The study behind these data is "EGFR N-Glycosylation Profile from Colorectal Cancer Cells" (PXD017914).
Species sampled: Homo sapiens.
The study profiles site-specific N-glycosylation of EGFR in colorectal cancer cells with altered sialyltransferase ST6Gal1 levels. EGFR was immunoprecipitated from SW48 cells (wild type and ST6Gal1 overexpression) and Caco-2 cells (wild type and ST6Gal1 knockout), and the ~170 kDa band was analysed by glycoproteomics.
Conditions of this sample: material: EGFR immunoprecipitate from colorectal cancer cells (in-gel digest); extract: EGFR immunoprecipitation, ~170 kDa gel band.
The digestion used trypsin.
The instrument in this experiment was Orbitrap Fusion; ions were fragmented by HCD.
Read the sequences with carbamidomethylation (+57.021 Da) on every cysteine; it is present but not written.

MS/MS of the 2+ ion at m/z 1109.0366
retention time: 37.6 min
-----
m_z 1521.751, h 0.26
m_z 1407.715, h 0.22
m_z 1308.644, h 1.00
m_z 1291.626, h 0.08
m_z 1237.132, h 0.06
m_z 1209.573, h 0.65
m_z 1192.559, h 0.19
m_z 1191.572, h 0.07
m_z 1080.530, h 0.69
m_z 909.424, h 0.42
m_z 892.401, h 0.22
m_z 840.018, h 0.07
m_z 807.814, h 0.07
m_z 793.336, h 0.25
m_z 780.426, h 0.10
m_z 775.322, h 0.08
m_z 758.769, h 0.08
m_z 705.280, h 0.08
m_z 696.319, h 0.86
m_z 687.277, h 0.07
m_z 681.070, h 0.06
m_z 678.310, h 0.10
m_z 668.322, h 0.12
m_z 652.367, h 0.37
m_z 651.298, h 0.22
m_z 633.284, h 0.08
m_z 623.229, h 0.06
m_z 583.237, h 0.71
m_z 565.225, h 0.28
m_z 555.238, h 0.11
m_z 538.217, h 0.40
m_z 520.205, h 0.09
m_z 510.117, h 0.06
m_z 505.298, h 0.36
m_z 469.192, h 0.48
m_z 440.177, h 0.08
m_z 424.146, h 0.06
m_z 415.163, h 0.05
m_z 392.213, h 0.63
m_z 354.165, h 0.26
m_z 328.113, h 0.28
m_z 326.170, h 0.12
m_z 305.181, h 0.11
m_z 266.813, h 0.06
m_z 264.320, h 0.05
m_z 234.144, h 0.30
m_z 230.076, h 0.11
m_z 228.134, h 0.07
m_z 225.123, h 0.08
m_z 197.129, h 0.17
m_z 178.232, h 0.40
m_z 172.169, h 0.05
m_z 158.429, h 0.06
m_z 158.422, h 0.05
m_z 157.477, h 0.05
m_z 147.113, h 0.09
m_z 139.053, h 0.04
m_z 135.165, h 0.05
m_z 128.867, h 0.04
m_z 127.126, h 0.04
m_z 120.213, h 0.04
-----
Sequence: [-17.0265]-QDIDLGAGREVFDYSHRQK (long shot); else VPEADSQLTEKM[+15.9949]THEASTVK (long shot)
Another sequence also explains some of the peaks.
Explained peaks for the first candidate:
147.113  y1
668.322  a7
678.310  b7-H2O
696.319  b7
892.401  b9-NH3
909.424  b9
1080.530  y8
1291.626  y10-NH3
1308.644  y10
1521.751  y12